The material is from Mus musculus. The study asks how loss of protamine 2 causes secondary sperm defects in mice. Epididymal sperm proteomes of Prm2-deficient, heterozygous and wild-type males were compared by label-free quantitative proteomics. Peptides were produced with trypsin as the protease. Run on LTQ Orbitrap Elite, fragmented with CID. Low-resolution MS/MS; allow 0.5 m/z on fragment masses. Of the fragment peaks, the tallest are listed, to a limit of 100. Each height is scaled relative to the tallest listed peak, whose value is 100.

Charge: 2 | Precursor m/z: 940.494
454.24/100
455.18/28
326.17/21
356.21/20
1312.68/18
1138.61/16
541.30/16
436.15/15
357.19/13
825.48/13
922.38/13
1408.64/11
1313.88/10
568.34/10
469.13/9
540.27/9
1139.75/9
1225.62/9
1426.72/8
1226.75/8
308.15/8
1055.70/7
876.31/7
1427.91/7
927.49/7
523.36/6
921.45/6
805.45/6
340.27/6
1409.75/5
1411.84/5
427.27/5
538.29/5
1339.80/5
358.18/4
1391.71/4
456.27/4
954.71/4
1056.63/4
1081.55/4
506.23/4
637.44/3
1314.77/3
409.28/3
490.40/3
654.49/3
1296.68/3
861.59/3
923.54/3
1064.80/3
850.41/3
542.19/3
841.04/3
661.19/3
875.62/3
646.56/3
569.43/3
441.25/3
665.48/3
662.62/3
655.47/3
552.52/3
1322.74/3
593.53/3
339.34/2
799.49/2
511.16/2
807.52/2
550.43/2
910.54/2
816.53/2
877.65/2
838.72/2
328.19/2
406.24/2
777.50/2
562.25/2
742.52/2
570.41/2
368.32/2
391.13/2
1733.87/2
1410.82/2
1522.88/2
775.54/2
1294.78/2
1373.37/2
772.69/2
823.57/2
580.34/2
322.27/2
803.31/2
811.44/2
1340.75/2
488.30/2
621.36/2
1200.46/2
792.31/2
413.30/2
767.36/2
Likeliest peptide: LPEEVSSGQQGNLSPPLK - very strong, 99%
Modifications: none; Elemental formula: C81H134N22O29; Calculated monoisotopic mass: 1878.9687 Da; Share of listed intensity explained: 56%; Bonds covered: 11 of 17; Protein match: Leucine rich repeat containing 37A (Lrrc37a, B1AWG4); Protein positions: 884-901; Protein's organism: Mus musculus; Observed mass: 1878.973 Da; Residues the ladder does not order: L1-E4, G11-N12, P15-L17
Identified fragments: {"y4": 454.24, "y5": 541.30, "y6": 654.49, "y8": 825.48, "y10": 1081.55, "y11": 1138.61, "y12": 1225.62, "y13": 1312.68, "y14": 1411.84, "b4": 469.13, "b5": 568.34, "b8": 799.49, "b9": 927.49, "b14": 1426.72, "b17": 1733.87, "y4-H2O": 436.15, "y5-H2O": 523.36, "y8-H2O": 807.52, "y15-H2O": 1522.88, "b3-H2O": 322.27, "b5-H2O": 550.43, "b14-H2O": 1408.64, "a4": 441.25, "a5": 540.27, "y4 iso1": 455.18, "y5 iso1": 542.19, "b5 iso1": 569.43, "y11 iso1": 1139.75, "y12 iso1": 1226.75, "y13 iso1": 1313.88, "b14 iso1": 1427.91}